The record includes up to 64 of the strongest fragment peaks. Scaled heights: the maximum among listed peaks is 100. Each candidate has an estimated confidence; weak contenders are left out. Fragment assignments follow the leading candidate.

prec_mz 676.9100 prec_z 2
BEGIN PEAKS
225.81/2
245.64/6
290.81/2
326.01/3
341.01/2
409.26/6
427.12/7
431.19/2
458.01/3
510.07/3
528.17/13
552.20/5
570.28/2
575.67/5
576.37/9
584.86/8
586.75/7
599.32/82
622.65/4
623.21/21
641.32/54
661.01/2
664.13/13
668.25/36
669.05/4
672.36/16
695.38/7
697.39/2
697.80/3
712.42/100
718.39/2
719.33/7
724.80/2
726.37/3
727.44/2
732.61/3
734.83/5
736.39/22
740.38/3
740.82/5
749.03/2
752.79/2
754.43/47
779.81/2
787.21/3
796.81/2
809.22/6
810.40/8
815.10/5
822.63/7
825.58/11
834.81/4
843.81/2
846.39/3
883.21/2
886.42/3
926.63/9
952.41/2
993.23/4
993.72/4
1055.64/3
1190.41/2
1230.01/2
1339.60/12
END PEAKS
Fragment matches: b4-H2O = 409.26 | b4 = 427.12 | y4 = 431.19 | b5 = 528.17 | y11^2+ = 584.86 | y6 = 599.32 | b6-H2O = 623.21 | b6 = 641.32 | precursor-H2O^2+ = 668.25 | y7-NH3 = 695.38 | y7 = 712.42 | b7-H2O = 736.39 | b7 = 754.43 | y8 = 825.58 | y9 = 926.63 | b10 = 993.72 | y10 = 1055.64
Proposed sequence: LALETIIPAANVK
P(correct): 99%
Mods: none
Molecular formula: C62H109N15O18
Monoisotopic mass: 1351.8075 Da
Matched intensity: 68%
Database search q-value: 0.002
Precursor neutral mass: 1351.805 Da

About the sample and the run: The sample was sourced from Desulfobacula toluolica Tol2. Sample details: strain: Tol2; material: cells. Protein digestion was performed with trypsin. Spectrometer: Bruker Daltonics amaZon series. Fragment m/z values are accurate only to about 0.5.